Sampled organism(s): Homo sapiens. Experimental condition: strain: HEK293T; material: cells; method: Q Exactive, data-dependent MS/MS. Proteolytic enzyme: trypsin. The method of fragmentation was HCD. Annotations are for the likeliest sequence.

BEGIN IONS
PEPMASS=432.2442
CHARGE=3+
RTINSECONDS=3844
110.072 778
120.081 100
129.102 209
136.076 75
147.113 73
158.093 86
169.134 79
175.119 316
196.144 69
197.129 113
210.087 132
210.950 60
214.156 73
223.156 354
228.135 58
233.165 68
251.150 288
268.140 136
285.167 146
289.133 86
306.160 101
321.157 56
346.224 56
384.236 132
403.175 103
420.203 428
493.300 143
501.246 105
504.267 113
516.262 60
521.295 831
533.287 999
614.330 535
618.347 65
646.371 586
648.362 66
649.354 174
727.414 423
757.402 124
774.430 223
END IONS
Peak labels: 175.119 is y1 +R, 306.160 is y2 +M, 420.203 is y3 +N, 533.287 is y4 +L, 646.371 is y5 +I, 774.430 is y6 +Q, 285.167 is b2 +QR, 384.236 is b3 +V, 521.295 is b4 +H, 649.354 is b5 +Q, 158.093 is y1-NH3, 289.133 is y2-NH3, 403.175 is y3-NH3, 516.262 is y4-NH3, 757.402 is y6-NH3, 268.140 is b2-NH3, 504.267 is b4-NH3, 493.300 is a4, 228.135 is internal LN, 110.072 is imm(H)
Proposed peptide: QRVHQILNMR (confident)
Modified residues: none
Error: +1.5 ppm
Bonds covered: 8 of 9
From protein: Beta-catenin-like protein 1 (CTNNBL1, Q8WYA6)
Organism: Homo sapiens
Observed mass: 1293.711 Da
Order not shown by the fragments: Q1-R2